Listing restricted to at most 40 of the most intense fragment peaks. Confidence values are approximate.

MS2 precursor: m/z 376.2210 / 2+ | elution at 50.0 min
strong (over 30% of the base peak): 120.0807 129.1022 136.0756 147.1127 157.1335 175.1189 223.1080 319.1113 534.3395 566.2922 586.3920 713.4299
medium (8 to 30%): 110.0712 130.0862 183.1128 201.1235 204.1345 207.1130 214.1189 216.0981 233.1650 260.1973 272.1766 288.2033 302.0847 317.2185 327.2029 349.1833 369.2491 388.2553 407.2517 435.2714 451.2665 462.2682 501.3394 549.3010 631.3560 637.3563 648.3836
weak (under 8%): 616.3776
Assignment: SYLALGK
Confidence: 98%
Elemental formula: C35H58N8O10 | Calculated monoisotopic mass: 750.4276 Da | Error: -0.2 ppm | Share of listed intensity explained: 35% | Cleavages seen: 5 of 6 | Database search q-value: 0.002 | Measured neutral mass: 750.427 Da
Labelled peaks:
129.1022: y_1-H2O
130.0862: y_1-NH3
136.0756: immonium Y
147.1127: y_1
204.1345: y_2
223.1080: a_2
317.2185: y_3
388.2553: y_4
501.3394: y_5

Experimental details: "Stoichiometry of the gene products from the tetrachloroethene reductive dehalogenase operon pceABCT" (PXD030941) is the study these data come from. The peptides come from proteins digested with trypsin. Mass spectrometer: Orbitrap Exploris 480.